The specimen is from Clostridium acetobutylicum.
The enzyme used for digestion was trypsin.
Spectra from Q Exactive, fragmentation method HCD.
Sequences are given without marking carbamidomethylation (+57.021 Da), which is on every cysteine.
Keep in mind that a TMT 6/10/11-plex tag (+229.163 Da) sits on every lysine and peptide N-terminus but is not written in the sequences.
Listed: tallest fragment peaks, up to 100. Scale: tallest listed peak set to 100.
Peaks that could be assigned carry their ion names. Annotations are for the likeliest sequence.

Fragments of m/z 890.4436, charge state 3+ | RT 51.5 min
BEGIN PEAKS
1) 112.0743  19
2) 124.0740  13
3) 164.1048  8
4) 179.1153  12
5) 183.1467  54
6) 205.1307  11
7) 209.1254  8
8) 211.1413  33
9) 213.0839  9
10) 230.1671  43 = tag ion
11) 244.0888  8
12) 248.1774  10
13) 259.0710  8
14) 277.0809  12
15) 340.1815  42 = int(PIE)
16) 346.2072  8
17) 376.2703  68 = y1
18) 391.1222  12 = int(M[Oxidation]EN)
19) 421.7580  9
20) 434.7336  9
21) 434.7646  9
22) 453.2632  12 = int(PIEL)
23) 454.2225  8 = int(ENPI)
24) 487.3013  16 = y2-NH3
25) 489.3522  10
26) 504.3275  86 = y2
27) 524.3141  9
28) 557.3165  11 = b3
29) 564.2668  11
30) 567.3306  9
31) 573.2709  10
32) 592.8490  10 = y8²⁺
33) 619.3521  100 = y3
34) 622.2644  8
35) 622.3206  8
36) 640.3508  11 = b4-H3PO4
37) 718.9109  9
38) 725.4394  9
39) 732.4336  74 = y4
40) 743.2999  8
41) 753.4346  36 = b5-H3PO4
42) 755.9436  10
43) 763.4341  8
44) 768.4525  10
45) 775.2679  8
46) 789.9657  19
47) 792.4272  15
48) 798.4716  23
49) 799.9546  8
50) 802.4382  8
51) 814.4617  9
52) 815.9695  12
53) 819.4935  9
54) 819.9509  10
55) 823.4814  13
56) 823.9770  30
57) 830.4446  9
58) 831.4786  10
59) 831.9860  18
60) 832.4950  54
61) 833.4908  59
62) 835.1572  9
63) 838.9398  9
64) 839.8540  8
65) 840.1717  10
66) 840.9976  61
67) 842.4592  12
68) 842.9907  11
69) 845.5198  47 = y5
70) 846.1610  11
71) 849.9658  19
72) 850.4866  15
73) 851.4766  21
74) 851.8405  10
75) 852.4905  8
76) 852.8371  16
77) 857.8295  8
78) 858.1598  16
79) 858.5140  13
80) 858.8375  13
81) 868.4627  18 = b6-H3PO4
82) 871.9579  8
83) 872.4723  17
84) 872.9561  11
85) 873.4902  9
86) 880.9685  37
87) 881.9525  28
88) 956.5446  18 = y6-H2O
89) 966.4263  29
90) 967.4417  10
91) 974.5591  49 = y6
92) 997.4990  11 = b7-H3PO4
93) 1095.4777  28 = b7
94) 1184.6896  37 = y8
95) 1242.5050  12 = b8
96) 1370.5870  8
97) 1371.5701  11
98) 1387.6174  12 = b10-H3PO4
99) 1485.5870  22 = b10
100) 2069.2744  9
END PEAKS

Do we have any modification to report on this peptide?
Yes. What should be reported: phosphorylation on T4 and oxidation on M8.

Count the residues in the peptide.
A total of 18 residues.

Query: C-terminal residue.
Lysine, K.

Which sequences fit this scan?
  VNNT[Phospho]LDEM[Oxidation]ENPIELLDQK | firm, 99%

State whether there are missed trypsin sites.
None present.

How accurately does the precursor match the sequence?
From the calculated m/z, 890.4430, an error of +0.6 ppm follows.